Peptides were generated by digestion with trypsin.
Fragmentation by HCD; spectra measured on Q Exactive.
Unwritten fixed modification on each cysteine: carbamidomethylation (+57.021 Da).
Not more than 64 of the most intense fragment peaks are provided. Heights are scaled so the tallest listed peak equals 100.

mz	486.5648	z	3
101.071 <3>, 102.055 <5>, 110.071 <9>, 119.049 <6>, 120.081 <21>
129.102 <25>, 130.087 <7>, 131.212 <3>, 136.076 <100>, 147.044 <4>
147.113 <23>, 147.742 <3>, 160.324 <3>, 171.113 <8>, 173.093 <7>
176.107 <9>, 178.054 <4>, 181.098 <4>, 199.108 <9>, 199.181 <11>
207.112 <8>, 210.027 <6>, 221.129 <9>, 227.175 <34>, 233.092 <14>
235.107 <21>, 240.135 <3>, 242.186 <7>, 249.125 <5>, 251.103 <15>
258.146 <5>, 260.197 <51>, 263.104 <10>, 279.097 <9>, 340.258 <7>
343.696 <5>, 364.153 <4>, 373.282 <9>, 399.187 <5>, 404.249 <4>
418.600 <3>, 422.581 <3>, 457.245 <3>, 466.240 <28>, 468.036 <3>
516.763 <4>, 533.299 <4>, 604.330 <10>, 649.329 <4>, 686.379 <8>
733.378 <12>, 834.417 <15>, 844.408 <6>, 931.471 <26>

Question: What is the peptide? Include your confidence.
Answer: YDFTPTEAEKEK (0.99)

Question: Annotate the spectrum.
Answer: y1+ +K at 147.113 | y3+ +KE at 404.249 | y5+ +AE at 604.330 | y6+ +E at 733.378 | y7+ +T at 834.417 | y8+ +P at 931.471 | y8++ at 466.240 | y9++ +T at 516.763 | b2+ +YD at 279.097 | y1-H2O+ at 129.102 | y1-NH3+ at 130.087 | y2-H2O+ at 258.146 | a2+ at 251.103 | internal TP-CO at 171.113 | internal TP-H2O at 181.098 | internal TP at 199.108 | internal FT-CO at 221.129 | internal DF-CO at 235.107 | internal FT at 249.125 | internal DF at 263.104 | internal DFT at 364.153 | internal PTEA at 399.187 | imm. E at 102.055 | imm. F at 120.081 | imm. Y at 136.076

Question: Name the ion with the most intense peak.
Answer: The identity of the m/z 136.076 peak is imm. Y: the immonium ion of tyrosine.